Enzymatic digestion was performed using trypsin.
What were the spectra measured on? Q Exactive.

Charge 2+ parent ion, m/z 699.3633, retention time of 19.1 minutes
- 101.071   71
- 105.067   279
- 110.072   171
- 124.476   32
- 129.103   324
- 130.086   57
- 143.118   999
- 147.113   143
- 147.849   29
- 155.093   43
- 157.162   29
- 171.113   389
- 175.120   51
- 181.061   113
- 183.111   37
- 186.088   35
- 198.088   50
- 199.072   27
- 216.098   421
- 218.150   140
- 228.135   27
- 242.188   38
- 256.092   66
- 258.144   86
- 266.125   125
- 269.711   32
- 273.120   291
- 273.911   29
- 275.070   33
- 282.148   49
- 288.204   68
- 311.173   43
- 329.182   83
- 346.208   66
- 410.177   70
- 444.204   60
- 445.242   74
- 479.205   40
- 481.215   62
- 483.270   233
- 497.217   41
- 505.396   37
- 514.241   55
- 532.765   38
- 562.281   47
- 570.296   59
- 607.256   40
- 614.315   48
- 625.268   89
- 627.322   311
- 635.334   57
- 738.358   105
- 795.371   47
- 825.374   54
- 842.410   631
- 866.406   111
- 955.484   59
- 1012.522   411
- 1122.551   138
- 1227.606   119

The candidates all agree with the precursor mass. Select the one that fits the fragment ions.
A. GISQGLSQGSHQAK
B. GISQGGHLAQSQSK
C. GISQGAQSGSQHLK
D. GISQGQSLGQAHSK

A, namely GISQGLSQGSHQAK. In terms of matched b and y ions, the counts are 13 for A, 7 for B, 7 for C and 9 for D.

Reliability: 99%
Peak assignments: 101.071 is Imm-Q, 110.072 is Imm-H, 129.103 is y1-H2O, 130.086 is y1-NH3, 143.118 is a2, 147.113 is y1, 171.113 is b2, 186.088 is internal-QG, 198.088 is internal-SQ-H2O, 216.098 is internal-SQ, 218.150 is y2, 258.144 is b3, 266.125 is internal-HQ, 273.120 is internal-SQG, 329.182 is y3-NH3, 346.208 is y3, 410.177 is internal-QGSH, 483.270 is y4, 562.281 is y11-NH3^2, 570.296 is y5, 614.315 is y12^2, 627.322 is y6, 738.358 is y7-NH3, 825.374 is y8-NH3, 842.410 is y8, 955.484 is y9, 1012.522 is y10, 1122.551 is y11-H2O, 1227.606 is y12